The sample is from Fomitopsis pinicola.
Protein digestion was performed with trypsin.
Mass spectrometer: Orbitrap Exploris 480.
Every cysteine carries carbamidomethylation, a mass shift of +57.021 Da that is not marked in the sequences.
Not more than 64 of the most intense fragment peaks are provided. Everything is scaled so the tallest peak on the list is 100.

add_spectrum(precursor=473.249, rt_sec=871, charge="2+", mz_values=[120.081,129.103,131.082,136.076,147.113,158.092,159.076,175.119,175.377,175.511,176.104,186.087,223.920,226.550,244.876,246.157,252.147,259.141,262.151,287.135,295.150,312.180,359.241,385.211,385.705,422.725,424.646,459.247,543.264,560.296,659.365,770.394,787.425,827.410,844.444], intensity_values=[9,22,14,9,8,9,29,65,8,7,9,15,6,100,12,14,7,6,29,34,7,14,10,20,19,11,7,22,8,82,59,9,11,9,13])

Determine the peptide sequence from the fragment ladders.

Precursor m/z = 473.249, charge = 2+, neutral mass = 944.483 Da.

y series | from C-terminus | start H2O + H+ (19.018):
y1 175.119: +156.101 = R
y2 312.180: +137.061 = H
y3 459.247: +147.067 = F
y4 560.296: +101.049 = T
y5 659.365: +99.069 = V
y6 787.425: +128.060 = Q
y7 844.444: +57.019 = G
Gap from the last y ion to MH+: 101.05 = T

Starting from a proton (1.007), the b series reads from the N-terminus:
b2 159.076: +158.069 = a mass that would fit A + S, or G + T
b3 287.135: +128.059 = Q

Sequence matched: TGQVTFHR (theoretical mass 944.483 Da).

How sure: 0.99
Peak assignments: {"y1": 175.12, "y2": 312.18, "y3": 459.25, "y4": 560.30, "y5": 659.37, "y6": 787.43, "y7": 844.44, "y7++": 422.73, "b2": 159.08, "b3": 287.14, "y1-NH3": 158.09, "y2-NH3": 295.15, "y4-NH3": 543.26, "y6-NH3": 770.39, "y6-H2O++": 385.21, "y6-NH3++": 385.71, "y7-NH3": 827.41, "a2": 131.08, "a3": 259.14, "GQ internal": 186.09, "imm(F)": 120.08}